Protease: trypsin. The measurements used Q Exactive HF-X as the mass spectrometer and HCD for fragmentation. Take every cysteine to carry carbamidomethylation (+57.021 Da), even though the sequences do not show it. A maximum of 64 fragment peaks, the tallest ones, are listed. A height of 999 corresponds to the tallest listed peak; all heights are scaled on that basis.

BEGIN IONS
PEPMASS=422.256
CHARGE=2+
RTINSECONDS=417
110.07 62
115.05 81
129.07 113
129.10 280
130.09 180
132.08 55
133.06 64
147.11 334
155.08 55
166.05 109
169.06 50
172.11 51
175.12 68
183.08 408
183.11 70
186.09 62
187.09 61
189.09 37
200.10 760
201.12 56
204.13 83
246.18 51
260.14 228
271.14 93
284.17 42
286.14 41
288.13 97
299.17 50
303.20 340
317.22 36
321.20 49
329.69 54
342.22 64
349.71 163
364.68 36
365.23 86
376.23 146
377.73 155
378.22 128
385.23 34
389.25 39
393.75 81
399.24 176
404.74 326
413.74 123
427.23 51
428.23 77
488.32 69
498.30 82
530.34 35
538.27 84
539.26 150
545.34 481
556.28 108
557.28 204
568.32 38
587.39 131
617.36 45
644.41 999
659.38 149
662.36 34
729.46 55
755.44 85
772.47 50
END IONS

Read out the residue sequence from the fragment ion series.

The precursor, m/z 422.256 with charge state 2+, has neutral mass 842.497 Da.

y series, read from the C-terminus, starting from water plus a proton (19.018):
y1 147.11: +128.09 = K
y2 246.18: +99.07 = V
y3 303.20: +57.02 = G
y? 545.34: +242.14 = possibly E + L/I, or K + N
y? 644.41: +99.07 = V
y? 772.47: +128.06 = Q
MH+ minus the last y ion: 71.03 = A

b series from the N-terminal end, starting value H+ (1.007):
b2 200.10: +199.09 = possibly A + Q
b3 299.17: +99.07 = V

Sequence with mass gaps: AQV[242.14 Da]GVK.

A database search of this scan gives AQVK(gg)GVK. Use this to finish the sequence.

Gap 242.14 -> K(gg) (242.138)
The whole peptide comes to 842.497 Da, against 842.497 measured.

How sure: 0.99
Peaks accounted for:
129.10 y1-H2O
130.09 y1-NH3
147.11 y1
172.11 a2
183.08 b2-NH3
200.10 b2
246.18 y2
299.17 b3
303.20 y3
342.22 int VK(gg)
378.22 y6-NH3++
399.24 int VK(gg)G
413.74 precursor-NH3++
498.30 int VK(gg)GV
545.34 y4
644.41 y5
755.44 y6-NH3
772.47 y6